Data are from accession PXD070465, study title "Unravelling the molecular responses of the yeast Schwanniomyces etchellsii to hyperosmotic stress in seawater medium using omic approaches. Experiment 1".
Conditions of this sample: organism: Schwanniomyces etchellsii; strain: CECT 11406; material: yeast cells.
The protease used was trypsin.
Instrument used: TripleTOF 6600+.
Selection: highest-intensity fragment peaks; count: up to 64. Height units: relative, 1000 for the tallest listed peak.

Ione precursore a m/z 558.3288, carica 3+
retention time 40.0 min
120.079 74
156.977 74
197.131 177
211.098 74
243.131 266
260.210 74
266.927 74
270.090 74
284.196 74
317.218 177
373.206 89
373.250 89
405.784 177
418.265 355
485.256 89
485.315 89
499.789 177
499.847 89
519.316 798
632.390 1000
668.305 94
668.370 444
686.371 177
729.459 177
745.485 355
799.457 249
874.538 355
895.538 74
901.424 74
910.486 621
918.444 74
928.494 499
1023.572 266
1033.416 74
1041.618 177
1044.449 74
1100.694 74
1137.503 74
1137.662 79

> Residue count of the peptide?
The peptide is 15 residues long.

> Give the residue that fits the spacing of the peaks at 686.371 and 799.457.
Gap of 113.086 observed, consistent with residue mass 113.084 for leucine or isoleucine (L/I).

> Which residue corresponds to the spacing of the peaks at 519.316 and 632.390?
The gap is 113.074, which matches leucine or isoleucine (L/I), residue mass 113.084.

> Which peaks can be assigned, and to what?
y3 = 317.218, internal ITTG = 373.206, y7++ = 373.250, y4 = 418.265, y5 = 519.316, y6 = 632.390, b6-H2O = 668.370, b6 = 686.371, y7 = 745.485, b7 = 799.457, y8 = 874.538, b8-H2O = 910.486, b8 = 928.494, b9-H2O = 1023.572, y10 = 1100.694, b10-NH3 = 1137.662

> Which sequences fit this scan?
- ESVKELLEIITTGLK, 0.99

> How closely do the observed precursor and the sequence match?
Error -0.8 ppm vs. calculated m/z 558.3292.

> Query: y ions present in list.
y3, y4, y5, y6, y7, y8 and y10.

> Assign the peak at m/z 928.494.
The identity of the m/z 928.494 peak is b8: the first 8 residues (ESVKELLE), charge 1+.

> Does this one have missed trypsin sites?
Missed cleavage count: 1; located after K4.